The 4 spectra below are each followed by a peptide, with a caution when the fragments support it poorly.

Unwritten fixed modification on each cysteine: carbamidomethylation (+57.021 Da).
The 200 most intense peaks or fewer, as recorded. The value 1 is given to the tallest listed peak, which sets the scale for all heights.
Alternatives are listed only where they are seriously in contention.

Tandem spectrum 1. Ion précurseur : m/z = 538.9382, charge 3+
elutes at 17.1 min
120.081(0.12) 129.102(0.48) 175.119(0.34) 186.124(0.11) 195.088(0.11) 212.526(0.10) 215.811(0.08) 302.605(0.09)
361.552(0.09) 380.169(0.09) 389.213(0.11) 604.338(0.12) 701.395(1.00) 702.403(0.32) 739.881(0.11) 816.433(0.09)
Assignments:
* 175.119 = y_1+
* 389.213 = y_3+
* 604.338 = y_5+
* 701.395 = y_6+
* 195.088 = b_2+
* 380.169 = b_5+
* 186.124 = internal GK
* 120.081 = immonium F
* 702.403 = y_6+ iso1
Sequence: HGGGAFSGKDPSKVDR [90%]
Mods: none
Molecular formula: C68H107N23O23
Bonds covered: 6 of 15
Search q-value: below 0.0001

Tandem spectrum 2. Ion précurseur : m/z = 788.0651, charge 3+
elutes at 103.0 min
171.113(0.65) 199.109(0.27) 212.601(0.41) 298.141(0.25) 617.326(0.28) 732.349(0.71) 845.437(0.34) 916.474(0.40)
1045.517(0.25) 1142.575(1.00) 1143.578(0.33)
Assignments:
* 617.326 = y_5+
* 732.349 = y_6+
* 845.437 = y_7+
* 916.474 = y_8+
* 1045.517 = y_9+
* 1142.575 = y_10+
* 171.113 = b_2+
* 298.141 = internal PEA
* 1143.578 = y_10+ iso1
Sequence: GIEAAGYTVLGTSPEAIDLAEER [90%]
Mods: none
Molecular formula: C102H164N26O38
Bonds covered: 7 of 22
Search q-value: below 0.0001

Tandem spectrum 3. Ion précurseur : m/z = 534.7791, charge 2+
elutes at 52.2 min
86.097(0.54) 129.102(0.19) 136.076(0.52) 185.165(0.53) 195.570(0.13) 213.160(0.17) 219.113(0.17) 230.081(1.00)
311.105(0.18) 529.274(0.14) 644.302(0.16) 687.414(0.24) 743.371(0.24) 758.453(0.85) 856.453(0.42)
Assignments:
* 687.414 = y_7+
* 758.453 = y_8+
* 311.105 = b_2+
* 86.097 = immonium L/I
* 136.076 = immonium Y
Sequence: YM[Oxidation]ASAVAALR [60%]

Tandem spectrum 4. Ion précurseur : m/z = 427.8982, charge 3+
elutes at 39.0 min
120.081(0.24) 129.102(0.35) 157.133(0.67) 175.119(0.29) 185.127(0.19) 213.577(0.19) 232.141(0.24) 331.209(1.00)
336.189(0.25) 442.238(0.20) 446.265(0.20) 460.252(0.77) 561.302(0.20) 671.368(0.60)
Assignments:
* 175.119 = y_1+
* 232.141 = y_2+
* 331.209 = y_3+
* 460.252 = y_4+
* 561.302 = y_5+
* 442.238 = y_4-H2O+
* 120.081 = immonium F
Sequence: KLSFTGSTEVGR [90%]
Mods: none
Molecular formula: C55H92N16O19
Bonds covered: 5 of 11
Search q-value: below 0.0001

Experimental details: The origin of the sample is Microbacterium sp. Digested with trypsin. Acquisition was done on Q Exactive HF.